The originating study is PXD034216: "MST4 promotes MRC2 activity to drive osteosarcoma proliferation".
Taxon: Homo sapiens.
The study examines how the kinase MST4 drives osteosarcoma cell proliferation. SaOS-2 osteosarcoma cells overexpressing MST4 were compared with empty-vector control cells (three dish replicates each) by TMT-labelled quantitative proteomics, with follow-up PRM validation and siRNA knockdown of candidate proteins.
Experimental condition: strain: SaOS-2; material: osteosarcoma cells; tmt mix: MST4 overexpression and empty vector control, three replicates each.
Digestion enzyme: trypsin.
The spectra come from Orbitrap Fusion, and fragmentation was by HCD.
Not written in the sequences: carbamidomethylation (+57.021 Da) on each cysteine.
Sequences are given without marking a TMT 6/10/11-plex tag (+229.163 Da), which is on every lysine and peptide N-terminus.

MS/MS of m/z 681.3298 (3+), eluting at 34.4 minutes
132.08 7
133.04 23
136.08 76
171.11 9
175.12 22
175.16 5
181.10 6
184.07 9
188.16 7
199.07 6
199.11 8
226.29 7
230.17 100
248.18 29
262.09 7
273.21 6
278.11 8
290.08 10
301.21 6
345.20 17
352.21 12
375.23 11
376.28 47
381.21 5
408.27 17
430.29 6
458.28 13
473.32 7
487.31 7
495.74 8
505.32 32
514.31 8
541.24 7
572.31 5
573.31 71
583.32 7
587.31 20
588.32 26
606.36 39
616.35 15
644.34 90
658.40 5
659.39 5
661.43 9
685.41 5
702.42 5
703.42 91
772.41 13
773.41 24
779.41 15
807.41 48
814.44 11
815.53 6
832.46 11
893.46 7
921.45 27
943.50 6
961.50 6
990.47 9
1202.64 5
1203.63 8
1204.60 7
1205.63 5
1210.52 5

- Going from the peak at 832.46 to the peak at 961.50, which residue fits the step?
  For a gap of 129.04, the match is glutamate (E), with residue mass 129.04.

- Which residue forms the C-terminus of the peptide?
  Lysine, i.e. K.

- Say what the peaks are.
  - 133.04: C(cam) immonium
- 136.08: Y immonium
- 171.11: int. PT-28
- 181.10: int. PT-18
- 199.11: int. PT
- 230.17: intact tag
- 262.09: int. CE-28
- 278.11: int. YN
- 290.08: int. CE
- 345.20: b1
- 352.21: y4^2
- 376.28: y1
- 430.29: a2
- 458.28: b2
- 487.31: y2-18
- 505.32: y2
- 573.31: b3
- 606.36: y3
- 616.35: a4
- 644.34: b4
- 685.41: y4-18
- 703.42: y4
- 779.41: a5
- 807.41: b5
- 814.44: y5-18
- 832.46: y5
- 893.46: a6
- 921.45: b6
- 943.50: y6-18
- 961.50: y6
- 1210.52: b8

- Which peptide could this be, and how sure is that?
  DIN[Deamidated]AYNCEEPTEK
P(correct): 99%

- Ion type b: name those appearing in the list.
  b1, b2, b3, b4, b5, b6 and b8.

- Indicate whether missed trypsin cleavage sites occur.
  There are none.